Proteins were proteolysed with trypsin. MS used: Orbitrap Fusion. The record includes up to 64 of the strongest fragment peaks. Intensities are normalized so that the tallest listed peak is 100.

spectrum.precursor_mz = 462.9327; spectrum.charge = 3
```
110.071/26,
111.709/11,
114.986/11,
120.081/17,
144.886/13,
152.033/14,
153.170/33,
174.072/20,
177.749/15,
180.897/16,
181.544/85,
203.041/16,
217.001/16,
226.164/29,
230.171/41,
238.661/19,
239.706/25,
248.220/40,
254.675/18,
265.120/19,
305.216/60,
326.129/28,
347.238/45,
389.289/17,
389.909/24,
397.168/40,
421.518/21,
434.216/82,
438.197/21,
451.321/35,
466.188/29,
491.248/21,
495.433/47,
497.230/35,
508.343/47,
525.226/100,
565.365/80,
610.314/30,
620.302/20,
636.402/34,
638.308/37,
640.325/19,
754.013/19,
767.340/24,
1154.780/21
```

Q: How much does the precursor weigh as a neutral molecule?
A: 1385.776 Da = 3 × (m/z − 1.00728).

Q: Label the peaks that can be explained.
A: b6 at 525.226; y3 at 565.365; intact tag at 305.216; y2 at 508.343; b4 at 397.168; b7 at 638.308; y1 at 451.321; a6 at 497.230; y4 at 636.402; a7 at 610.314; y1++ at 226.164; b3 at 326.129; immonium H at 110.071; b7-H2O at 620.302; y2++ at 254.675

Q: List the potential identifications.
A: MGHAGAIIAGGK[+304.2071], probability 99%

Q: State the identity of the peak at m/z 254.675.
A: The ion y2++ accounts for m/z 254.675: the last 2 residues (GK), charge 2+.

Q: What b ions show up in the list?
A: b3, b4, b6 and b7.